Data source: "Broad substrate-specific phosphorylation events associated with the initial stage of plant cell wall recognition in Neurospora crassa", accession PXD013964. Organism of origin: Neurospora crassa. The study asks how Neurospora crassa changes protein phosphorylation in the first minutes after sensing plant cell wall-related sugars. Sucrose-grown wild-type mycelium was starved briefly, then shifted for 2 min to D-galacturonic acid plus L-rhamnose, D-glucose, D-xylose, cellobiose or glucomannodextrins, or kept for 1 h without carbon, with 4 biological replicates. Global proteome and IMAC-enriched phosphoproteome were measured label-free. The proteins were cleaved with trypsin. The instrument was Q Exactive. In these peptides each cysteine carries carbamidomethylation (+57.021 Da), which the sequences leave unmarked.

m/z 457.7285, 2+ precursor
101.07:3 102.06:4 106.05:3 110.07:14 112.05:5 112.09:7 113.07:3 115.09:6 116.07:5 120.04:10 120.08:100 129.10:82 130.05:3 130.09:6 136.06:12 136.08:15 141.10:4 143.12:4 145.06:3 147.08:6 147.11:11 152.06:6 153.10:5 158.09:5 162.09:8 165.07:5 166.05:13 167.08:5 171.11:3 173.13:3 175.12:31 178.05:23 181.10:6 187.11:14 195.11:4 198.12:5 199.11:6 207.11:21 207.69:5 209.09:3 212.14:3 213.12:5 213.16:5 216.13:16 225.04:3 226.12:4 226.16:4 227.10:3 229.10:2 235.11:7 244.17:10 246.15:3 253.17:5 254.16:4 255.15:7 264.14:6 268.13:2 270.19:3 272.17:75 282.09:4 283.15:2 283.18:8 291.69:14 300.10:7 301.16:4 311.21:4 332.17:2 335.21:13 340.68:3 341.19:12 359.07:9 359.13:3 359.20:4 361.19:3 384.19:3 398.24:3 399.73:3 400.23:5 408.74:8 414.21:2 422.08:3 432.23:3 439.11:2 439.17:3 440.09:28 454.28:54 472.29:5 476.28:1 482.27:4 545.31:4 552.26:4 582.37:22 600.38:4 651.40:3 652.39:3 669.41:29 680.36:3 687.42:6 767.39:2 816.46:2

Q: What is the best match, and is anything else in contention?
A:
* FSKIS(ph)PR: very strong, 99%

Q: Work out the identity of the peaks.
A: 120.08 is immonium F; 272.17 is y_2; 454.28 is y_4-H3PO4; 175.12 is y_1; 669.41 is y_6-H3PO4; 582.37 is y_5-H3PO4; 207.11 is a_2; 216.13 is internal SK; 291.69 is y_5-H3PO4^2+; 335.21 is a_3; 341.19 is y_3-H3PO4; 408.74 is precursor-H3PO4^2+; 255.15 is y_2-NH3; 235.11 is b_2; 112.09 is immonium R-NH3; 198.12 is internal SK-H2O; 158.09 is y_1-NH3; 254.16 is y_2-H2O; 545.31 is b_5-H3PO4; 552.26 is y_4; 340.68 is y_5^2+; 384.19 is y_6^2+; 680.36 is y_5; 439.17 is y_3; 332.17 is y_5-NH3^2+; 767.39 is y_6; 476.28 is b_4

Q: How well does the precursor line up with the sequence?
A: Expected m/z 457.7284; deviation +0.2 ppm.

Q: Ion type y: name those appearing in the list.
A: y1, y2, y3, y4, y5 and y6.

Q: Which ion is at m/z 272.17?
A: That's y_2 at m/z 272.17, in other words the last 2 residues (PR), charge 1+.